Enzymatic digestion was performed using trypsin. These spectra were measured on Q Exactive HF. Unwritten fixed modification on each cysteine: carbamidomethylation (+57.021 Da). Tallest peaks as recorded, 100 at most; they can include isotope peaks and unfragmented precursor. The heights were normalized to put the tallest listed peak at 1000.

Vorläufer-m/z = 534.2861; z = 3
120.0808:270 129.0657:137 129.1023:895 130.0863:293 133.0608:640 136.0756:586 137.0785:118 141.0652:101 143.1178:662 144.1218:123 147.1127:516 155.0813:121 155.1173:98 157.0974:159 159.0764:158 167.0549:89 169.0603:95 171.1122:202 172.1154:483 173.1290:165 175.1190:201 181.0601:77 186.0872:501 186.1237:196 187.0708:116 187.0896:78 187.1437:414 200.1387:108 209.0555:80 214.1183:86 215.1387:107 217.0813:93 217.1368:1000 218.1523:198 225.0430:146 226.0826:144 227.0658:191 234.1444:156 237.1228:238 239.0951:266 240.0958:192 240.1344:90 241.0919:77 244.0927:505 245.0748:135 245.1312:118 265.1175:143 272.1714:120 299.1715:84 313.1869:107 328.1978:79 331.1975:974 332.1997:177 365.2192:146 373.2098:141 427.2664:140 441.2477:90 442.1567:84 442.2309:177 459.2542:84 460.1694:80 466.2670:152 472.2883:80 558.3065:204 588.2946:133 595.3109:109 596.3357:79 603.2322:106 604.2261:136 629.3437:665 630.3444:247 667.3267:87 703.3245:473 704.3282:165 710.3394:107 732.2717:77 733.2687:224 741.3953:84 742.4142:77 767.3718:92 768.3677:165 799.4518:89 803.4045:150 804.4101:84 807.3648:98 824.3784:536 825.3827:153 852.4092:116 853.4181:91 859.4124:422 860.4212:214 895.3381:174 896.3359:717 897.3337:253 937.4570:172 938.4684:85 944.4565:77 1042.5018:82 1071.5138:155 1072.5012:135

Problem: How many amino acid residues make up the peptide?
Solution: 15 residues.

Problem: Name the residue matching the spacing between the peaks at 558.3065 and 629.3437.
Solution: With a residue mass of 71.0371, alanine (A) matches the gap of 71.0372.

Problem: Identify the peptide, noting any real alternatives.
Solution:
- KQAVMAIGVDEQPSK - 99%

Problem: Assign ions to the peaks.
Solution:
y1: 147.1127
y2: 234.1444
y3: 331.1975
y4: 459.2542
y5: 588.2946
y6: 703.3245
y8: 859.4124
b3: 328.1978
b4: 427.2664
b5: 558.3065
b6: 629.3437
b8: 799.4518
y1-H2O: 129.1023
y1-NH3: 130.0863
y3-H2O: 313.1869
y3-H2O++: 157.0974
y4-H2O: 441.2477
y4-NH3: 442.2309
b2-NH3: 240.1344
b2-H2O++: 120.0808
int(QAV): 299.1715
y3 isotope: 332.1997
b6 isotope: 630.3444
y6 isotope: 704.3282
y8 isotope: 860.4212

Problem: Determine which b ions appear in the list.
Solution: b3, b4, b5, b6 and b8.